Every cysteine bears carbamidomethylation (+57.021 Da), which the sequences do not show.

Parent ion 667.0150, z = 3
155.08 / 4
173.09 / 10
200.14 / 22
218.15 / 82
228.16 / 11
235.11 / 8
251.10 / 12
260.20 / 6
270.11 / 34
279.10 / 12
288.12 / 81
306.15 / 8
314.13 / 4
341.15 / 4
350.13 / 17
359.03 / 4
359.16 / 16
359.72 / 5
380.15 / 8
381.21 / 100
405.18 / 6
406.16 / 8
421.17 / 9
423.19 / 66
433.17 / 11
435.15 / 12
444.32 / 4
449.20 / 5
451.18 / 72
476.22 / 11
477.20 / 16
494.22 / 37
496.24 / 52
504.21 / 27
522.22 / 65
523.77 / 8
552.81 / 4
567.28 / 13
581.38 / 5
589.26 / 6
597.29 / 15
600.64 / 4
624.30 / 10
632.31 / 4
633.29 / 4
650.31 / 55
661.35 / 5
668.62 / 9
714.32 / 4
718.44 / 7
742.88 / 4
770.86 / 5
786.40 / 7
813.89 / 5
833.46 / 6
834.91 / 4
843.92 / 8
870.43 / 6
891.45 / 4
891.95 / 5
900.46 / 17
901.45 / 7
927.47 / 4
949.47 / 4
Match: AKLDSHQDTGIDHHALLK
Probability correct: 90%
PTMs: none; Chemical formula: C86H139N27O28; Theoretical neutral mass: 1998.0283 Da; Cleavages seen: 11 of 17
Peak assignments:
| m/z | ion |
|---|---|
| 200.14 | b2+ |
| 260.20 | y2+ |
| 359.72 | y6++ |
| 444.32 | y4+ |
| 552.81 | y10++ |
| 581.38 | y5+ |
| 600.64 | y16+++ |
| 632.31 | b12-H2O++ |
| 661.35 | parent-NH3+++ |
| 718.44 | y6+ |
| 742.88 | y13++ |
| 786.40 | y14++ |
| 813.89 | b15++ |
| 833.46 | y7+ |
| 834.91 | y15-H2O++ |
| 843.92 | y15++ |
| 870.43 | b16++ |
| 891.45 | y16-H2O++ |
| 891.95 | y16-NH3++ |
| 900.46 | y16++ |

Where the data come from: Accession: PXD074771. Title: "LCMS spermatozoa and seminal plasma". Organism of origin: Equus caballus. Ejaculates separated into seminal plasma and sperm pellet; proteins digested and analysed by Vanquish nanoLC with Orbitrap Exploris 240 in DDA mode; Sequest HT search against horse UniProt proteome, 1% FDR. Sample details: material: seminal plasma. Digested with trypsin. Method used for fragmentation: HCD.